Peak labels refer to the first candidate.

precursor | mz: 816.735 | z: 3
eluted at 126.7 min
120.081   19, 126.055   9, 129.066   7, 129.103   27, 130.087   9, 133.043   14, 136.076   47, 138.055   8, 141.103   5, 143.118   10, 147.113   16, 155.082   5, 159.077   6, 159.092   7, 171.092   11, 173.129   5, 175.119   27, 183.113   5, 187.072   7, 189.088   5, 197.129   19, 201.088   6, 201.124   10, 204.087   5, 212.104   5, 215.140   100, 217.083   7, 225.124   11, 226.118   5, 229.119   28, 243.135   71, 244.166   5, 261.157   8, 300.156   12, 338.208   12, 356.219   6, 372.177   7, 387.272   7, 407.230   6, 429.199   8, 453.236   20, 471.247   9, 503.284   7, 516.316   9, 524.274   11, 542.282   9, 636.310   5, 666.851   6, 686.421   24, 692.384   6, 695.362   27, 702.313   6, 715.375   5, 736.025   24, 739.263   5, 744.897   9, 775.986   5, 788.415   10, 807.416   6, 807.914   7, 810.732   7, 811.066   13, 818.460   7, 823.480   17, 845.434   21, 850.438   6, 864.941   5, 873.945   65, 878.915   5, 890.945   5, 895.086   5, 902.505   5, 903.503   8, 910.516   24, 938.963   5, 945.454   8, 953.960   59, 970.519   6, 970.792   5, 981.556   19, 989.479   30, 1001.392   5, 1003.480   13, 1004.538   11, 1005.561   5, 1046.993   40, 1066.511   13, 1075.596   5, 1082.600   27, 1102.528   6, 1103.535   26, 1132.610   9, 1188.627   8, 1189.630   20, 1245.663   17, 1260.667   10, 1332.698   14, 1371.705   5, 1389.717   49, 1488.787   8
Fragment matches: y(1) at 175.119; y(3) at 387.272; y(4) at 516.316; y(6) at 686.421; y(7) at 823.480; y(8) at 910.516; y(9) at 981.556; y(10) at 1082.600; y(11) at 1245.663; y(12) at 1332.698; y(12)^2+ at 666.851; y(13) at 1389.717; y(13)^2+ at 695.362; y(14) at 1488.787; y(14)^2+ at 744.897; y(15)^2+ at 788.415; y(17)^2+ at 845.434; y(18)^2+ at 873.945; y(19)^2+ at 953.960; y(20)^2+ at 989.479; y(21)^2+ at 1046.993; y(22)^2+ at 1103.535; y(22)^3+ at 736.025; b(2) at 243.135; b(3) at 356.219; b(4) at 471.247; b(5) at 542.282; b(6) at 702.313; y(13)-H2O at 1371.705; y(16)-H2O^2+ at 807.914; y(18)-H2O^2+ at 864.941; y(19)-NH3^2+ at 945.454; b(2)-H2O at 225.124; b(3)-H2O at 338.208; b(4)-H2O at 453.236; b(5)-H2O at 524.274; a(2) at 215.140; precursor-H2O^3+ at 810.732; precursor-NH3^3+ at 811.066; internal-AS at 159.077; internal-DA at 187.072; internal-LD-CO at 201.124; internal-LD at 229.119; internal-LDA at 300.156; immonium C(cam) at 133.043; immonium Y at 136.076
Proposed peptide: EILDAC[Carbamidomethyl]GGGSVGSYTASHGIELVR
How sure: 99%
PTMs: carbamidomethylation on C6; Monoisotopic mass: 2447.1751 Da; From protein: alanine transaminase (A0A8R2LY49); Protein positions: 131-154; Neutral mass: 2447.183 Da; Order not shown by the fragments: E1-I2, G19-I20, L22-V23

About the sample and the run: The sample material stems from Bombyx mori. Conditions of this sample: extract: HILIC glycopeptide enrichment, trypsin in-solution digest. Cleavage enzyme: trypsin. The fragmentation method was HCD, and the measurements were made on Q Exactive HF.